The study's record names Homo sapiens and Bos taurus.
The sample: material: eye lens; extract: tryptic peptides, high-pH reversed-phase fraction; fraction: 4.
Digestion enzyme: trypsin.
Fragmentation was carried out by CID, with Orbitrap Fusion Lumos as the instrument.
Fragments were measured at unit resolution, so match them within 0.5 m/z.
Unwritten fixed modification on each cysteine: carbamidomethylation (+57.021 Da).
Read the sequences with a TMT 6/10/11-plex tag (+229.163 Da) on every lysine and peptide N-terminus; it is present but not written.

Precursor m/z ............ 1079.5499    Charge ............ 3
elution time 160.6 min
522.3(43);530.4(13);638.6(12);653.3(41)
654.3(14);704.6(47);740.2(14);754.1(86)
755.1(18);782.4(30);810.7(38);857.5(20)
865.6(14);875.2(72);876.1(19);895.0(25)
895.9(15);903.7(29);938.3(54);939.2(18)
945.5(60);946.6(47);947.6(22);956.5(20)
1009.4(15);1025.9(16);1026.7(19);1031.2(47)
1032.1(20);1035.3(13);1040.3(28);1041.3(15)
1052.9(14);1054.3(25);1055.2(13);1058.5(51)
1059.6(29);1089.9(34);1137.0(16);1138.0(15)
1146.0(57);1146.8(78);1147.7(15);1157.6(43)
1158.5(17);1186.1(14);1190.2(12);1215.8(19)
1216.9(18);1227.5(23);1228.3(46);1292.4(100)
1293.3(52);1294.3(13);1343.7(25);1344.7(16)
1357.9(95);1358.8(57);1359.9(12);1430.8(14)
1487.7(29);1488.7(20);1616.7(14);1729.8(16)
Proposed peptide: FHLTEVHSLN(+0.98)VLEGSWVLYEMPSYR
ID confidence: 55%
Other contenders: FHLTEVHSLNVLEGSWVLYEMPSYR picked at isotope +1 [35%]
Observed mass: 3235.628 Da
Annotation (top candidate): 522.3 -> y4, 653.3 -> y5, 654.3 -> y5 M+1, 782.4 -> y6, 810.7 -> b12^2+, 857.5 -> b5, 865.6 -> y14^2+, 895.0 -> b14-H2O^2+, 938.3 -> b22^3+, 945.5 -> y7, 946.6 -> y7 M+1, 956.5 -> b6, 1058.5 -> y8, 1059.6 -> y8 M+1, 1089.9 -> b17^2+, 1146.8 -> b18^2+, 1157.6 -> y9, 1158.5 -> y9 M+1, 1228.3 -> b19^2+, 1343.7 -> y10, 1344.7 -> y10 M+1, 1430.8 -> y24^2+ or y11, 1487.7 -> y12, 1488.7 -> y12 M+1, 1616.7 -> y13, 1729.8 -> y14